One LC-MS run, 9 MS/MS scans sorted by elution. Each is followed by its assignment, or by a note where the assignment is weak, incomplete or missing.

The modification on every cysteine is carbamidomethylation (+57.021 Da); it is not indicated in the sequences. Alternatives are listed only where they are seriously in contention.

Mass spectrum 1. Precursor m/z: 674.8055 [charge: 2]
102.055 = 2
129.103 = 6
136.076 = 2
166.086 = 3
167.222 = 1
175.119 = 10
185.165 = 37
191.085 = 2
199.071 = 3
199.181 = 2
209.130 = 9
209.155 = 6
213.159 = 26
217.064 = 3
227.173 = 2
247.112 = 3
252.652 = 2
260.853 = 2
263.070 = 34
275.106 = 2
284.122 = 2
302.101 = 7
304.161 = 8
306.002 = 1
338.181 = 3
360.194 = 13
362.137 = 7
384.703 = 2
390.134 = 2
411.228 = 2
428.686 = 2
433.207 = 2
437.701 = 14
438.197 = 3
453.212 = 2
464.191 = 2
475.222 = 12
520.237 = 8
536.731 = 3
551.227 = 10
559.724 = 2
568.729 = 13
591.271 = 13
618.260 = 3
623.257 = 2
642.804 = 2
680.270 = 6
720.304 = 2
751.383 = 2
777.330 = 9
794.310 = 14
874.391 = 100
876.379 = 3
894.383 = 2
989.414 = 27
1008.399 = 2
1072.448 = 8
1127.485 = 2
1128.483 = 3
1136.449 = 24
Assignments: 102.055 is imm E, 175.119 is y1, 185.165 is a2, 213.159 is b2, 247.112 is internal VM(+15.99), 263.070 is internal M(+15.99)D, 284.122 is internal PGE, 304.161 is y2, 360.194 is b3, 362.137 is internal VM(+15.99)D, 428.686 is y8-H2O^2+, 433.207 is y3, 437.701 is y8^2+, 475.222 is b4, 520.237 is y4, 536.731 is y10-CH4SO^2+, 559.724 is y10-H2O^2+, 568.729 is y10^2+, 591.271 is y5, 618.260 is y11^2+, 642.804 is parent-CH4SO^2+, 720.304 is y6, 777.330 is y7, 874.391 is y8, 989.414 is y9, 1072.448 is y10-CH4SO, 1136.449 is y10
Ranking:
1. LVM(+15.99)DPGEASEER | confident
Explained intensity: 77%
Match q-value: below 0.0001
Probably mixed in: ILTHDGNCTDVNESCER (3+), giving 227.173 is b2, 464.191 is y3, 551.227 is y4, 680.270 is y5, 794.310 is y6, 1008.399 is y8

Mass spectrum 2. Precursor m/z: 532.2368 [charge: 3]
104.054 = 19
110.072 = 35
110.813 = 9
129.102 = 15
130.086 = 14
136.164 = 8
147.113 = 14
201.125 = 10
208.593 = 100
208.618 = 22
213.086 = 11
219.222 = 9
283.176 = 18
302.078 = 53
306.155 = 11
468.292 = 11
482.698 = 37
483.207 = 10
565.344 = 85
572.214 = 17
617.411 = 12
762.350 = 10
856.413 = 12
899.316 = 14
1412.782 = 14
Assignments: 104.054 is imm M, 110.072 is imm H, 129.102 is y1-H2O, 130.086 is y1-NH3, 147.113 is y1, 283.176 is y5^2+, 306.155 is internal PAH, 468.292 is y4, 565.344 is y5, 572.214 is b5, 899.316 is b8
Ranking:
1. HTM(+15.99)EGPDDMPAHIK | probable
Explained intensity: 44%
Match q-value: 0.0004

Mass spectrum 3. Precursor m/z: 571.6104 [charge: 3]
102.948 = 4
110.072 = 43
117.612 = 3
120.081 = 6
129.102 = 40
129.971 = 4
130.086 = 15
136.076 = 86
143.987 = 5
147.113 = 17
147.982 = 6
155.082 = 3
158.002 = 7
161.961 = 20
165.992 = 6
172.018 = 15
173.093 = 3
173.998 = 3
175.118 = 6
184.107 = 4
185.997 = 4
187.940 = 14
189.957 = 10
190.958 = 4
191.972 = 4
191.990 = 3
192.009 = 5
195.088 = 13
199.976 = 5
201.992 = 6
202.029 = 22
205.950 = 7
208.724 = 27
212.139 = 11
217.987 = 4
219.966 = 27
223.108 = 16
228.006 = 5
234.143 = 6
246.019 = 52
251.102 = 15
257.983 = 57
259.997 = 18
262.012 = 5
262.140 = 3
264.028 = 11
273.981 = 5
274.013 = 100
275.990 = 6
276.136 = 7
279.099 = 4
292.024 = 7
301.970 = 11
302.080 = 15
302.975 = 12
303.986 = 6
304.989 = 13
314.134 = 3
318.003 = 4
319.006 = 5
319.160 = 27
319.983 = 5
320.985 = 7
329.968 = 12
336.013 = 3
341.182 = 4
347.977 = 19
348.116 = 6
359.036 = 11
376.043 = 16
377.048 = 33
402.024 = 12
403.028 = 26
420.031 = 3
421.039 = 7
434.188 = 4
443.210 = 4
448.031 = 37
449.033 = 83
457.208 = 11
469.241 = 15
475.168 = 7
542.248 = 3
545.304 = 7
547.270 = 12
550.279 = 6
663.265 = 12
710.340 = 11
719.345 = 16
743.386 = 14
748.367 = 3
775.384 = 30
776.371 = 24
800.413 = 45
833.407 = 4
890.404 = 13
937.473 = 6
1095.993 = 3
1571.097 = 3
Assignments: 110.072 is imm H, 129.102 is y1-H2O, 130.086 is y1-NH3, 147.113 is y1, 212.139 is b2-CH4SO, 262.140 is y2, 276.136 is b2, 319.160 is y3, 341.182 is b3-CH4SO, 434.188 is y4, 457.208 is b7^2+, 469.241 is y9^2+, 547.270 is y5, 550.279 is parent-CH4SO^3+, 663.265 is b5, 710.340 is y13-H2O^2+, 719.345 is y13^2+, 743.386 is y7, 800.413 is y8, 937.473 is y9
Ranking:
1. M(+15.99)KEEEIHGPVIDGDK | confident
Explained intensity: 22%
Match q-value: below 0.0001

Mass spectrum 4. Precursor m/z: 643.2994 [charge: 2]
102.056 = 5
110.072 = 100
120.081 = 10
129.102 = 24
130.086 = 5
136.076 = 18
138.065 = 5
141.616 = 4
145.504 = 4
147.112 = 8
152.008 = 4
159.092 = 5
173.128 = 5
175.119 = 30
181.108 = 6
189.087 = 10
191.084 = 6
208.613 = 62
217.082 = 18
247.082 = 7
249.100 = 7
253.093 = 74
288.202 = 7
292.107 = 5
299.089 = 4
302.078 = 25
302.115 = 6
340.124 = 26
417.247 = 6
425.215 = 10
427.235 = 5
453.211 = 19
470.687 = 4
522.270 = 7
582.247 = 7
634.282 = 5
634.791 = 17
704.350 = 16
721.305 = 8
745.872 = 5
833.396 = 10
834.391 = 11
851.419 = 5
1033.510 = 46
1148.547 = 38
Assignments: 102.056 is imm E, 110.072 is imm H, 175.119 is y1, 253.093 is b2, 340.124 is b3, 425.215 is a4, 453.211 is b4, 582.247 is b5, 634.791 is parent-NH3^2+, 704.350 is y5, 833.396 is y6, 1033.510 is y8, 1148.547 is y9
Ranking:
1. HDSLEQCLQR | confident
Explained intensity: 56%
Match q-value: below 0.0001

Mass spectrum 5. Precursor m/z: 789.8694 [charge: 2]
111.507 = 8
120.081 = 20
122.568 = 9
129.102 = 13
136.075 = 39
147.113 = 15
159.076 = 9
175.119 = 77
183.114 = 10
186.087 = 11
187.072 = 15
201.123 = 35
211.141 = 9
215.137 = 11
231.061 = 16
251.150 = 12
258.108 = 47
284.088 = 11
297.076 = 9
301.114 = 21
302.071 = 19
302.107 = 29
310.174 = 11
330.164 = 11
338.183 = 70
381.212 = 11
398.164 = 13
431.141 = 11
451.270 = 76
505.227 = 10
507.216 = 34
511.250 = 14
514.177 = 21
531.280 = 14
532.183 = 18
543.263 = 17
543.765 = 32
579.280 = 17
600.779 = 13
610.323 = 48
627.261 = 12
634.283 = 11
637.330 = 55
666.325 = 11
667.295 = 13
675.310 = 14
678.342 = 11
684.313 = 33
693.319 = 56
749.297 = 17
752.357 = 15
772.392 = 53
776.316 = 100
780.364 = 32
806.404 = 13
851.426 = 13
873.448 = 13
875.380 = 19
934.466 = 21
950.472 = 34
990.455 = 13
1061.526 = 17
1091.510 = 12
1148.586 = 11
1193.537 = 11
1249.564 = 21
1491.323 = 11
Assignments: 129.102 is y1-H2O, 147.113 is y1, 231.061 is b2, 284.088 is b3-H2O, 431.141 is b4, 514.177 is b5-H2O, 532.183 is b5, 579.280 is y5, 627.261 is b6-H2O, 666.325 is y12-NH3^2+, 678.342 is y6, 806.404 is y7, 934.466 is y8, 1148.586 is y10
Ranking:
1. DDAETIQQVEGM(+15.99)VK | probable
Explained intensity: 13%
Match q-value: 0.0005
Probably mixed in: ADAAGTTSDLYMAYK (2+), giving 187.072 is b2, 258.108 is b3, 310.174 is y2, 381.212 is y3, 990.455 is y8, 1091.510 is y9

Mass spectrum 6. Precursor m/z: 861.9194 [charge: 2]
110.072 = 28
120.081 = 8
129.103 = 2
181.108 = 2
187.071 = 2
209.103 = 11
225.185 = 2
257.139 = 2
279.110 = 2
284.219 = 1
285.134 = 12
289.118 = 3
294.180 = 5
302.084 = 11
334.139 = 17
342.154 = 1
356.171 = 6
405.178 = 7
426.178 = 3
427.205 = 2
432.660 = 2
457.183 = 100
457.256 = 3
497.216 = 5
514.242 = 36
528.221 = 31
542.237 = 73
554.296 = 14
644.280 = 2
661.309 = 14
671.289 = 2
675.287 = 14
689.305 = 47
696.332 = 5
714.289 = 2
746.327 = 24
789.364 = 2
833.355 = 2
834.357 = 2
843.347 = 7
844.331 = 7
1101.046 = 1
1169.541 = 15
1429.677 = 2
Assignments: 120.081 is imm F, 129.103 is y1-H2O, 294.180 is y2, 554.296 is y4, 1169.541 is b11, 1429.677 is b13
Ranking:
1. DRPTAEEALADPYFK | possible

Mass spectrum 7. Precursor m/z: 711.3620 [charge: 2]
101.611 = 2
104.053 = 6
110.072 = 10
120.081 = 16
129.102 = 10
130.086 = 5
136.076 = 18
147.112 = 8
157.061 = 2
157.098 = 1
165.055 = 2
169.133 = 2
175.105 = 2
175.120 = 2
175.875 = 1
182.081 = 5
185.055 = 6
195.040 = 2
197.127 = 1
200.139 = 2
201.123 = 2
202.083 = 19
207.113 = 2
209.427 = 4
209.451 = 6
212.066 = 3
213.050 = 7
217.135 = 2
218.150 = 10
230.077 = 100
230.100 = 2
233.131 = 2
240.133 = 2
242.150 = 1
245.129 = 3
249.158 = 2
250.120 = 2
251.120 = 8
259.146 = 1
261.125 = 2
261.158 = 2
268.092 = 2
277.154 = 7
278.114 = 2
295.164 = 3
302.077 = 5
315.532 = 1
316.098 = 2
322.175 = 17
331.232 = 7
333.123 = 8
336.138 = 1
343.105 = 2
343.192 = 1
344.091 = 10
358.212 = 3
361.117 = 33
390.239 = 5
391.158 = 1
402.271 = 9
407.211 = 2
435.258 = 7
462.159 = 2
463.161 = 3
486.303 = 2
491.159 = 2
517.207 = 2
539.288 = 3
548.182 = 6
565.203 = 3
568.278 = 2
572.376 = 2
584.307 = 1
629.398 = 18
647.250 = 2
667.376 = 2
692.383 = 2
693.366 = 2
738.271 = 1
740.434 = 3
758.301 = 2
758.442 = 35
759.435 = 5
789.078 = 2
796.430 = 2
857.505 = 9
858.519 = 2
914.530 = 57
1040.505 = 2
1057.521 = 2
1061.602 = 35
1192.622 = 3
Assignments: 104.053 is imm M, 120.081 is imm F, 129.102 is y1-H2O, 130.086 is y1-NH3, 147.112 is y1, 157.098 is internal GV, 200.139 is y2-H2O, 201.123 is y2-NH3, 202.083 is a2, 212.066 is b2-H2O, 213.050 is b2-NH3, 218.150 is y2, 230.077 is b2, 242.150 is internal GIA, 331.232 is y3, 333.123 is a3, 336.138 is internal MFG, 343.105 is b3-H2O, 344.091 is b3-NH3, 361.117 is b3, 402.271 is y4, 491.159 is b4-NH3, 548.182 is b5-NH3, 565.203 is b5, 572.376 is y6, 629.398 is y7, 647.250 is b6-NH3, 740.434 is y8-H2O, 758.442 is y8, 857.505 is y9, 914.530 is y10, 1061.602 is y11
Ranking:
1. DNMFGVEGGIALAK | probable
Explained intensity: 69%
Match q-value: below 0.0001

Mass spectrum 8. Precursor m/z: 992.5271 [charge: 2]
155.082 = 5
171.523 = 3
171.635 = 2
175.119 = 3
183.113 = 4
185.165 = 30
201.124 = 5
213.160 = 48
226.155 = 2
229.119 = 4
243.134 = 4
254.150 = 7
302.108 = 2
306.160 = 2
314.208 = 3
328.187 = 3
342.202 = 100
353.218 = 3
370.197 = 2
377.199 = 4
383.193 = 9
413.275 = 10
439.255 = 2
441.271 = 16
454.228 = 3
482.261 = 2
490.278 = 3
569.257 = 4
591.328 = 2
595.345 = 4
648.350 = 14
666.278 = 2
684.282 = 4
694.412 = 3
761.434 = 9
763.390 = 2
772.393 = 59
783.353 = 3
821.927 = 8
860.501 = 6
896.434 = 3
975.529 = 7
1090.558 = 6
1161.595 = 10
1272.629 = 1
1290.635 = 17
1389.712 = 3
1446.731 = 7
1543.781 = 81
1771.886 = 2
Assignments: 155.082 is internal PG, 175.119 is y1, 185.165 is a2, 201.124 is internal EV-CO, 213.160 is b2, 229.119 is internal EV, 243.134 is internal IE, 254.150 is internal VPG, 306.160 is y2, 314.208 is a3, 328.187 is internal DVI, 342.202 is b3, 353.218 is internal VPGV, 377.199 is y3, 383.193 is internal EVPG, 413.275 is a4, 439.255 is internal IEVP, 441.271 is b4, 454.228 is internal PGVEA, 490.278 is y4, 569.257 is internal PGVEAD, 591.328 is y5, 595.345 is b6, 648.350 is y6, 694.412 is b7, 761.434 is y7, 763.390 is y15-H2O^2+, 772.393 is y15^2+, 821.927 is y16^2+, 860.501 is y8, 975.529 is y9, 1090.558 is y10, 1161.595 is y11, 1272.629 is y12-H2O, 1290.635 is y12, 1389.712 is y13, 1446.731 is y14, 1543.781 is y15, 1771.886 is y17
Ranking:
1. VIEVPGVEADDVIGTLAMR | confident
Explained intensity: 95%
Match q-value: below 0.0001

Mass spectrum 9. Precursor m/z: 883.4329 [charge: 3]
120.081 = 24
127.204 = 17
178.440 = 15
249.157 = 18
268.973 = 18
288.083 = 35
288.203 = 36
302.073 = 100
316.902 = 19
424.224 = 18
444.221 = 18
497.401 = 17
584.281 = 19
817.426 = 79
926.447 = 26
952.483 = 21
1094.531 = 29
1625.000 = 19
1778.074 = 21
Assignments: 120.081 is imm F, 288.203 is y2, 584.281 is b5, 817.426 is y7, 926.447 is b8, 1094.531 is b10
Ranking:
1. TM(+15.99)HVVNLDPAAEIFNYPVAM(+15.99)DIR | possible

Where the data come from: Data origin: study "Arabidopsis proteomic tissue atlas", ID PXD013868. Taxonomy: Arabidopsis thaliana. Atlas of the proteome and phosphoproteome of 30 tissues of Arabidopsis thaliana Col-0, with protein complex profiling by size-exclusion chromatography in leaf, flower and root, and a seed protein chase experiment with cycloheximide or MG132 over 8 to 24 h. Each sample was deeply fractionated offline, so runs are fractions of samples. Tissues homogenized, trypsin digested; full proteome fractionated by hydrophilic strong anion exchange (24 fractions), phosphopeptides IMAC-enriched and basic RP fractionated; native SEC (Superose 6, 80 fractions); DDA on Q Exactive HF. Protein digestion was performed with trypsin. The instrument was Q Exactive HF, and the fragmentation method was HCD.